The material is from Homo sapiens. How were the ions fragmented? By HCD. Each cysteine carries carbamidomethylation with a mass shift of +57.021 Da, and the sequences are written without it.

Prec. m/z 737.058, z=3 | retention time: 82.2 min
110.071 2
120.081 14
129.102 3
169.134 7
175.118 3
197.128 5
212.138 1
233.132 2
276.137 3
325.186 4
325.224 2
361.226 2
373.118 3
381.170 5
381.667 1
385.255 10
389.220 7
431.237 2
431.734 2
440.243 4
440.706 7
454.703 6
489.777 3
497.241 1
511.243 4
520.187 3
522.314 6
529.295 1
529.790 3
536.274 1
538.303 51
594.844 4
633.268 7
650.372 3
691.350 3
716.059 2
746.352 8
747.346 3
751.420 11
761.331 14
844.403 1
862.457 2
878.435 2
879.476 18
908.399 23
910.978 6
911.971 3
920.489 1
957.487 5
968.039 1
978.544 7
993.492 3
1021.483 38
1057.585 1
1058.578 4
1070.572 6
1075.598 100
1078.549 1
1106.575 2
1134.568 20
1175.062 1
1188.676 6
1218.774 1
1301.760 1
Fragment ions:
H immonium 110.071
F immonium 120.081
int PV-CO 169.134
y1 175.118
int PV 197.128
b2-CH4SO 212.138
b2 276.137
int PVQ 325.186
b3-CH4SO 325.224
a3 361.226
int PCD 373.118
b6++ 381.170
y3 385.255
b3 389.220
y7-H2O++ 431.237
y7++ 440.243
b7++ 454.703
y8++ 489.777
b8++ 511.243
int PCDF 520.187
y4 522.314
y9-H2O++ 529.295
y9-NH3++ 529.790
y9++ 538.303
y10++ 594.844
int PCDFL 633.268
y5 650.372
int PVQTQH 691.350
int PCDFLI 746.352
y6 751.420
b6 761.331
b7-CH4SO 844.403
y14++ 862.457
y7 879.476
b7 908.399
y15++ 910.978
b8-CH4SO 957.487
y8 978.544
a8 993.492
b8 1021.483
y9-H2O 1057.585
y9-NH3 1058.578
b9-CH4SO 1070.572
y9 1075.598
a9 1106.575
b9 1134.568
y10 1188.676
y11 1301.760
Matches:
1. KM[+15.9949]IPCDFLIPVQTQHPIR - 99%
Modifications: oxidation on M2
Matched intensity: 93%
Cleavages seen: 14 of 17
From protein: Glucose-6-phosphate isomerase (GPI, P06744)